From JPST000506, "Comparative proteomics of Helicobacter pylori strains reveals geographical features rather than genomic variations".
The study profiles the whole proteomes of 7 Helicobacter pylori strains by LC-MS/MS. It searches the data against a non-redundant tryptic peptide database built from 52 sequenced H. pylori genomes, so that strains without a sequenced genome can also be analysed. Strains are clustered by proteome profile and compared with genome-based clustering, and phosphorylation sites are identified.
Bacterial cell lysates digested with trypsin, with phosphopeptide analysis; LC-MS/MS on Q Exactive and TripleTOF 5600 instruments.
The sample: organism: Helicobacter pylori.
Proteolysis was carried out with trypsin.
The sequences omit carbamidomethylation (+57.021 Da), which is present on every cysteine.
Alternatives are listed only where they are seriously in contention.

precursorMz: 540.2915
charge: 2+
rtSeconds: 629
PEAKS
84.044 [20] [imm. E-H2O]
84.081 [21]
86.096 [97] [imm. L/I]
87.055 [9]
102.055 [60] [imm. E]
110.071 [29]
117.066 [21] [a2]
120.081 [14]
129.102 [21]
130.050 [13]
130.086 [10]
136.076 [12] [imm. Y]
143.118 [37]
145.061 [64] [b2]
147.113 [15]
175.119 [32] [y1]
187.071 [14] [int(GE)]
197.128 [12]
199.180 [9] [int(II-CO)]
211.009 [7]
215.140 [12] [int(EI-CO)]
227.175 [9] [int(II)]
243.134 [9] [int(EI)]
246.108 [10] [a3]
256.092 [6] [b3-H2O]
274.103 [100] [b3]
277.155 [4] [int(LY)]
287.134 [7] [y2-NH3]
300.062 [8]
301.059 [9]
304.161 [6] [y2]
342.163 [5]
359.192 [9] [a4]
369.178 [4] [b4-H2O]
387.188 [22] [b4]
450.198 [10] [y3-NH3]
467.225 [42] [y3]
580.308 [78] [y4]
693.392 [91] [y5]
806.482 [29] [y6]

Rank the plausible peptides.
1) SGEIILYER (99%)

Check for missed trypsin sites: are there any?
It has none.

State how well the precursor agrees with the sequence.
Taking 540.2902 as the calculated m/z, the error equals +2.4 ppm.

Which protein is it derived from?
Lipoprotein (HG562_02740, A0AAE7TS54, Helicobacter pylori), residues 158 to 166; the same sequence is also encoded elsewhere (other genes: 31).

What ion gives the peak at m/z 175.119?
m/z 175.119 = y1; the last residue (R), charge 1+.